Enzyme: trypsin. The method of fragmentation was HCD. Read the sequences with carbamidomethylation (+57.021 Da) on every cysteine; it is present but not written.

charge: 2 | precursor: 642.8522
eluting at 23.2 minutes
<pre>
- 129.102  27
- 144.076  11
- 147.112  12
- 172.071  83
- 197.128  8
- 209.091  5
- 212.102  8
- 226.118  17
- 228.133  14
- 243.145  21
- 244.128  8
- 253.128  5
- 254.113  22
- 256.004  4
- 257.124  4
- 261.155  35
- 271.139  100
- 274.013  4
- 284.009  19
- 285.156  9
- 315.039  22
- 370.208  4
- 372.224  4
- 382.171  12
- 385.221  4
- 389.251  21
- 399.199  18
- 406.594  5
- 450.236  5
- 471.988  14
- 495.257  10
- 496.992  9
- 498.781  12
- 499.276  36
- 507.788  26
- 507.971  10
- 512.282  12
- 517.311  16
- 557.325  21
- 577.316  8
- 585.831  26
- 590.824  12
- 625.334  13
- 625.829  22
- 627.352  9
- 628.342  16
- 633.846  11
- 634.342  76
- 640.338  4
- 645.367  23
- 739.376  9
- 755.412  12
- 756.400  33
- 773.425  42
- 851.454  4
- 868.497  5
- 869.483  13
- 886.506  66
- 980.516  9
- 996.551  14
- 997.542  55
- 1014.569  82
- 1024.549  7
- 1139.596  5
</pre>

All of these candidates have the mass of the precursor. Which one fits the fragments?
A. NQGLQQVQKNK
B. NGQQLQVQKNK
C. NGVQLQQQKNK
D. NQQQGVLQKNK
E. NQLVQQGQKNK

C
b and y ions that find a matching peak: 6 for A, 8 for B, 17 for C, 6 for D and 6 for E.

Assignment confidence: confident
Fragment assignments:
ion	m/z
y(1)-H2O	129.102
a(2)	144.076
y(1)	147.112
b(2)	172.071
VQ internal	228.133
a(3)	243.145
y(2)-NH3	244.128
b(3)-H2O	253.128
b(3)-NH3	254.113
QQ internal	257.124
y(2)	261.155
b(3)	271.139
GVQ internal	285.156
QLQ internal	370.208
y(3)-NH3	372.224
b(4)-NH3	382.171
QQK internal	385.221
y(3)	389.251
b(4)	399.199
b(5)-NH3	495.257
y(8)-NH3^2	499.276
y(8)^2	507.788
b(5)	512.282
y(4)	517.311
y(9)^2	557.325
y(10)-NH3^2	577.316
y(10)^2	585.831
y(5)-NH3	628.342
p-H2O^2	633.846
p-NH3^2	634.342
b(6)	640.338
y(5)	645.367
y(6)-NH3	756.400
y(6)	773.425
y(7)-NH3	869.483
y(7)	886.506
a(9)	996.551
y(8)-NH3	997.542
y(8)	1014.569
b(9)	1024.549